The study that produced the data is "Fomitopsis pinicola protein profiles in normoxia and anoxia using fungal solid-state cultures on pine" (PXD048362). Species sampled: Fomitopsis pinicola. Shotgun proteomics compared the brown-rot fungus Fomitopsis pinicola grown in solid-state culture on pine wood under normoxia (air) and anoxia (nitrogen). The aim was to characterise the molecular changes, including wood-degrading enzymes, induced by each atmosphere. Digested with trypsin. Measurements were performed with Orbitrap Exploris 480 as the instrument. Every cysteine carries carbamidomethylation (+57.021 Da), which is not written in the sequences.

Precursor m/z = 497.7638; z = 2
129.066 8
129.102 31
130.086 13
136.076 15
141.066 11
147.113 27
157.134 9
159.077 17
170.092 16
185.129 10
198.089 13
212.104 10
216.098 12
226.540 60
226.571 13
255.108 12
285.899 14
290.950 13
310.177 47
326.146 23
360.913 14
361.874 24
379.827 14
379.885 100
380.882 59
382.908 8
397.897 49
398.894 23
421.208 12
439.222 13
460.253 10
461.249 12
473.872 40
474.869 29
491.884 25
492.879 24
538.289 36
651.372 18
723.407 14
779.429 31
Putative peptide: GGTGAIVEYK
ID confidence: confident
Chemical formula: C44H71N11O15
Error: -0.1 ppm
Intensity explained: 34%
Backbone bonds with an ion: 6 of 9
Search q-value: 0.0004
Observed mass: 993.513 Da
Peak labels: 129.102 y1-18, 130.086 y1-17, 136.076 immonium Y, 147.113 y1, 198.089 b3-18, 216.098 b3, 255.108 b4-18, 310.177 y2, 326.146 b5-18, 421.208 y3-18, 439.222 y3, 460.253 y9-18(2+), 538.289 y4, 651.372 y5, 779.429 y7